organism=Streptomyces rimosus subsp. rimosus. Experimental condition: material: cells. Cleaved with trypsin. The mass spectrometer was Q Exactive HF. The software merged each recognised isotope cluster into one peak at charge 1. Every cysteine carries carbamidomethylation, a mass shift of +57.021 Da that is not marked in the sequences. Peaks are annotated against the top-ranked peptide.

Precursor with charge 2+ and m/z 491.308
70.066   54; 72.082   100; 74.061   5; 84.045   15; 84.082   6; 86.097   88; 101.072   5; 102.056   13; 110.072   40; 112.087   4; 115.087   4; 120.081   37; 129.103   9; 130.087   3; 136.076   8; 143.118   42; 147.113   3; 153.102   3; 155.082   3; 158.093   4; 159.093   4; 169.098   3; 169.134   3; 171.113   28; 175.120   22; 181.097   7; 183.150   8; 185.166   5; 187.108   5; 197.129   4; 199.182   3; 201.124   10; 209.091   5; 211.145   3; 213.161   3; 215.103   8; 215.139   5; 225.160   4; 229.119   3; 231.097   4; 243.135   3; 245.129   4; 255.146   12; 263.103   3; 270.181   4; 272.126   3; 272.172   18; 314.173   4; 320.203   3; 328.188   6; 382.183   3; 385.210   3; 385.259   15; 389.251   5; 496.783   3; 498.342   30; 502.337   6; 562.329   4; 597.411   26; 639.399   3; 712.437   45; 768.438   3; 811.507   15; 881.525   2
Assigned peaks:
70.066,imm. P
72.082,imm. V
86.097,imm. L/I
112.087,imm. R-NH3
143.118,a2
153.102,b2-H2O
158.093,y1-NH3
171.113,b2
175.120,y1
183.150,int. IP-CO
185.166,int. LV-CO
187.108,int. VD-CO
211.145,int. IP
213.161,int. LV
215.103,int. VD
255.146,y2-NH3
270.181,b3
272.172,y2
314.173,int. VDV
328.188,int. LVD
385.210,b4
385.259,y3
498.342,y4
597.411,y5
712.437,y6
811.507,y7
Peptide call: GLVDVLIPR 0.99
Modifications: none; Formula: C45H80N12O12; Calculated mass: 980.6019 Da; Share of listed intensity explained: 69%; Cleavages seen: 7 of 8; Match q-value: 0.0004; Measured neutral mass: 980.601 Da; Order taken from the database: G1-L2